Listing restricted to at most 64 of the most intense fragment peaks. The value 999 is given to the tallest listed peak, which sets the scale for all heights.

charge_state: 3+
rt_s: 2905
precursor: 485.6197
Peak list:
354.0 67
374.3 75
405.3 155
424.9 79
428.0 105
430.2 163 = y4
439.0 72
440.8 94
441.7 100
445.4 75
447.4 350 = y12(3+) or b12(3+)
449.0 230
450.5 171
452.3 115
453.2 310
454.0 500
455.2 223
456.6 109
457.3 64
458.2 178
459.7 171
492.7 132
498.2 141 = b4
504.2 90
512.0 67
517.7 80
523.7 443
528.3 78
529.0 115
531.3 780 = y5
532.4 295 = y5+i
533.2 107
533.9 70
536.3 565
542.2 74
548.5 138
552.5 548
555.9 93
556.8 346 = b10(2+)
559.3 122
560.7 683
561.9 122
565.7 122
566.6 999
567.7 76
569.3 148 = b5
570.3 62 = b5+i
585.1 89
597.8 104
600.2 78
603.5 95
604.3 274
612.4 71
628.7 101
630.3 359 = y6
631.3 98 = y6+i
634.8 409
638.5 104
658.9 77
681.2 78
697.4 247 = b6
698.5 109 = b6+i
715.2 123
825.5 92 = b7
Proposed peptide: DRLIAQKVTSARP (almost certain, 99%)
Mods: none; Calculated monoisotopic mass: 1453.8365 Da; Mass error: +0.5 ppm; Matched intensity: 26%; Source protein: Acetyl-CoA carboxylase (cut6, P78820); Protein positions: 573-585; Taxon: Schizosaccharomyces pombe; Observed mass: 1453.837 Da

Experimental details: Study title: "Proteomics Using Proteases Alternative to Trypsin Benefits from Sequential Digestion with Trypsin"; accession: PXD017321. Sampled organism(s): Schizosaccharomyces pombe OY26. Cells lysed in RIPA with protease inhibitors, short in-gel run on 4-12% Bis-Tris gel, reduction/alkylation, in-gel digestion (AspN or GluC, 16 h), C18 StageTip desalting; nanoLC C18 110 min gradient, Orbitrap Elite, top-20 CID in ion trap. Conditions of this sample: strain: oy26; material: whole cell lysate; extract: in-gel digest with AspN. Proteolysis: Asp-N. MS2 spectra: CID, acquired on LTQ Orbitrap Elite. Low-resolution MS/MS; allow 0.5 m/z on fragment masses.